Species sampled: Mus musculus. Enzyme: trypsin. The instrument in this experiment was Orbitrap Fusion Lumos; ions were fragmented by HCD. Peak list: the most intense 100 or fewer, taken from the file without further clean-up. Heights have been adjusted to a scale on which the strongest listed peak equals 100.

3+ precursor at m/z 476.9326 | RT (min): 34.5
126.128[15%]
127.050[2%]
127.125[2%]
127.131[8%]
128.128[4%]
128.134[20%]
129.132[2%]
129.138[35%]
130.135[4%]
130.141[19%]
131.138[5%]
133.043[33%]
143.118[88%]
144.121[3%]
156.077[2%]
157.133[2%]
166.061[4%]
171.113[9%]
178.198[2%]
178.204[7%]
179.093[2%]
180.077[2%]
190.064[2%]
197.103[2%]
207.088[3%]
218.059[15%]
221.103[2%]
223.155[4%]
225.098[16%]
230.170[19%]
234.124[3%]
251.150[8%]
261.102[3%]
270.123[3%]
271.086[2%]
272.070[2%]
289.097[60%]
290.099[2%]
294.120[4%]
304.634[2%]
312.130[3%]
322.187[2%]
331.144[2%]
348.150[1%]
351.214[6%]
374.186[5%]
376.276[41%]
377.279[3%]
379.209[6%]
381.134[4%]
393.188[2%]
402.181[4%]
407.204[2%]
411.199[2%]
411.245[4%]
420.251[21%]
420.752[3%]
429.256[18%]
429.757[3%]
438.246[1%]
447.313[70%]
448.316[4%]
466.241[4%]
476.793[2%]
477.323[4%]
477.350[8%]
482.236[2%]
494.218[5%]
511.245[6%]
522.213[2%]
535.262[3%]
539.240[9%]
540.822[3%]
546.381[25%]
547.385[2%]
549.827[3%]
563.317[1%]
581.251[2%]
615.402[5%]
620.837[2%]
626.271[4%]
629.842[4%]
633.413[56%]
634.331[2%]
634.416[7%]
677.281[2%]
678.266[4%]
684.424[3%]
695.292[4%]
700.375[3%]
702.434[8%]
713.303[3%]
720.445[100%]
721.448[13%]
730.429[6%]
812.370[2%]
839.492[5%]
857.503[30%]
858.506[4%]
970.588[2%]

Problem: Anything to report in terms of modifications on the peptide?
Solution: Yes, namely carbamidomethylation on C3 and a TMT 6/10/11-plex tag on K12.

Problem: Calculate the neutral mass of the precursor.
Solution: The neutral mass is 1427.776 Da, from (m/z − 1.00728) × 3.

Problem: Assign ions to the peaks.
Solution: 376.28 (y1), 447.31 (y2), 546.38 (y3), 633.41 (y4), 720.45 (y5), 857.50 (y6), 429.26 (y6^2), 970.59 (y7), 549.83 (y9^2), 629.84 (y10^2), 171.11 (b2), 331.14 (b3), 615.40 (y4-H2O), 702.43 (y5-H2O), 839.49 (y6-H2O), 420.25 (y6-H2O^2), 540.82 (y9-H2O^2), 620.84 (y10-H2O^2), 143.12 (a2), 190.06 (internal C[Carbamidomethyl]G-CO), 197.10 (internal HS-CO), 207.09 (internal HS-H2O), 218.06 (internal C[Carbamidomethyl]G), 223.16 (internal IH-CO), 225.10 (internal HS), 251.15 (internal IH), 289.10 (internal C[Carbamidomethyl]GA), 294.12 (internal HSS-H2O), 312.13 (internal HSS), 322.19 (internal AIH), 379.21 (internal GAIH), 402.18 (internal LC[Carbamidomethyl]GA), 411.20 (internal HSSV), 133.04 (C(cam) immonium), 230.17 (intact tag), 126.13 (reporter ion), 127.13 (reporter ion), 127.13 (reporter ion), 128.13 (reporter ion), 128.13 (reporter ion), 129.13 (reporter ion), 129.14 (reporter ion), 130.14 (reporter ion), 130.14 (reporter ion), 131.14 (reporter ion), 144.12 (a2+i), 290.10 (internal C[Carbamidomethyl]GA+i), 377.28 (y1+i), 420.75 (y6-H2O^2+i), 429.76 (y6^2+i), 448.32 (y2+i), 547.39 (y3+i), 634.42 (y4+i), 721.45 (y5+i), 858.51 (y6+i)

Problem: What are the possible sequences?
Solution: GLC[Carbamidomethyl]GAIHSSVAK[TMT6plex] 99%

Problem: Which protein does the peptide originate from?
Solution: ATP synthase F(1) complex subunit gamma, mitochondrial (Atp5f1c, Q91VR2), residues 101 to 112.

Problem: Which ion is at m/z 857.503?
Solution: That's y6 at m/z 857.503, in other words the last 6 residues (HSSVAK), charge 1+.